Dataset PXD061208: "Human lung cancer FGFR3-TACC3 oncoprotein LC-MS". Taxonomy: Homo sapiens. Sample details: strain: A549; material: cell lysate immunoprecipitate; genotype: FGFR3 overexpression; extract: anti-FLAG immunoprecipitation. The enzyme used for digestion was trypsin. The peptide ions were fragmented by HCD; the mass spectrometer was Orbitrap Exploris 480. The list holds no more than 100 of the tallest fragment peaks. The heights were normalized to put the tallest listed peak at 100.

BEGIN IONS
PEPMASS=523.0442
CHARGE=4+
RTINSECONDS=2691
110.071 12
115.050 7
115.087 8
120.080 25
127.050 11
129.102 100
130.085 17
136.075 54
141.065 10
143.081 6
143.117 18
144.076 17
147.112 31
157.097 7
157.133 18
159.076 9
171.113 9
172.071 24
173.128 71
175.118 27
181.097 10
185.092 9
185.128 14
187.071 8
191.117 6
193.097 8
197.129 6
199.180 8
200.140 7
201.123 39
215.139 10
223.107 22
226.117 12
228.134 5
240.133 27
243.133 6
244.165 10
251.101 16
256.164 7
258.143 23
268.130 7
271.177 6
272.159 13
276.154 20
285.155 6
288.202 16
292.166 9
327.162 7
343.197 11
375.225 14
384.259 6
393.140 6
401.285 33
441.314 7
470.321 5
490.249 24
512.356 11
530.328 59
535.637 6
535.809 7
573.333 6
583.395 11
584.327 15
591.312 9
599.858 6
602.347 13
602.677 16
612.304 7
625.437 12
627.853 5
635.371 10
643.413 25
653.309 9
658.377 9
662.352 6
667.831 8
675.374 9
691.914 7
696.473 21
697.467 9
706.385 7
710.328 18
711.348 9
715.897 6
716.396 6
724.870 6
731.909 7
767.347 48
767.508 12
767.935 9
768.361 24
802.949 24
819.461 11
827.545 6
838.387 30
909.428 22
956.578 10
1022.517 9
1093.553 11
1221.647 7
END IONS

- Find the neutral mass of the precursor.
  Mass (neutral) 2088.148 Da, computed as (m/z − 1.00728) × 4.

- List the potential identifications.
  1. NGLSLAALKKALAAGGYDVEK [0.99]

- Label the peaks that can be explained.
  129.102 y1-H2O | 130.085 y1-NH3 | 136.075 imm(Y) | 144.076 a2 | 147.112 y1 | 172.071 b2 | 256.164 internal-LAA | 258.143 y2-H2O | 268.130 b3-NH3 | 272.159 internal-SLA | 276.154 y2 | 285.155 b3 | 327.162 y5^2 | 343.197 internal-SLAA | 375.225 y3 | 384.259 internal-AALK | 393.140 internal-GGYD | 441.314 internal-ALKK | 490.249 y4 | 535.637 y16^3 | 573.333 y17^3 | 602.347 y18^3 | 602.677 y18^3+i | 653.309 y5 | 675.374 y13^2 | 710.328 y6 | 731.909 y14^2 | 767.347 y7 | 802.949 y16^2 | 838.387 y8 | 909.428 y9 | 1022.517 y10 | 1093.553 y11 | 1221.647 y12

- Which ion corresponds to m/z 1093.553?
  Assignment for m/z 1093.553: y11, i.e. the last 11 residues (ALAAGGYDVEK), charge 1+.